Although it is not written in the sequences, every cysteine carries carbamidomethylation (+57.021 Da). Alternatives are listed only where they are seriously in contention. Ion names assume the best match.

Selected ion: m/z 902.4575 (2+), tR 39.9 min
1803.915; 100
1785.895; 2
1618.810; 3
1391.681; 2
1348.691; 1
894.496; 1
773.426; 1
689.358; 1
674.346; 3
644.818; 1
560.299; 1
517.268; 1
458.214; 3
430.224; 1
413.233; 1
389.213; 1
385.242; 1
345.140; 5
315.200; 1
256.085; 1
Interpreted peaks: a4 at 385.242, y3 at 389.213, b4 at 413.233, y4 at 517.268, b5 at 560.299, b6 at 689.358, y6 at 773.426, y11 at 1391.681, prec at 1803.915
Top hit: ALVEFENLDQKQVDR (90%)
Theoretical neutral mass: 1802.9163 Da; Error: -8.8 ppm; Intensity explained: 84%; Cleavages seen: 6 of 14

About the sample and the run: Digestion of the proteins employed trypsin.